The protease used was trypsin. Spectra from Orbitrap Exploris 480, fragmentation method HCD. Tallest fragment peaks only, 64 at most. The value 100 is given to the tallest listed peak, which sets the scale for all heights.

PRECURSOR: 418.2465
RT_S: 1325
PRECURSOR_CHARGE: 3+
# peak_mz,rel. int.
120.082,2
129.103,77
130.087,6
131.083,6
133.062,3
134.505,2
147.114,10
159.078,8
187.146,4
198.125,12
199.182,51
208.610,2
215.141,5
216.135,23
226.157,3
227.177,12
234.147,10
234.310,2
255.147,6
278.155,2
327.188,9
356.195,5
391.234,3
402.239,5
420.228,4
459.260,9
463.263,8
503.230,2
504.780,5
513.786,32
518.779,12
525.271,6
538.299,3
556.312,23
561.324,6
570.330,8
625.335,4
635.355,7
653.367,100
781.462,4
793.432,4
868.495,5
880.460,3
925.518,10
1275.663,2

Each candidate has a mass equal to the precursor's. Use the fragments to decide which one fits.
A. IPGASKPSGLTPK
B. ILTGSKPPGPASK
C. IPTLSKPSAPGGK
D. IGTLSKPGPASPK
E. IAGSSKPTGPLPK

Option B. b and y ions with a match: 2 for A, 15 for B, 3 for C, 9 for D and 2 for E.

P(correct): 99%
Fragment matches:
653.367  y7
129.103  y1-H2O
199.182  a2
513.786  y11 2+
216.135  y2-H2O
556.312  y6
227.177  b2
925.518  y10
147.114  y1
234.147  y2
327.188  y7 2+
459.260  y5
570.330  y12 2+
159.078  int(TG)
463.263  y10 2+
635.355  y7-H2O
561.324  y12-H2O 2+
131.083  int(TG-CO)
130.087  y1-NH3
402.239  y4
504.780  y11-H2O 2+
868.495  y9
215.141  int(LT)
420.228  int(PPGPA)
187.146  int(LT-CO)
781.462  y8
391.234  y8 2+
538.299  y6-H2O
226.157  int(KP)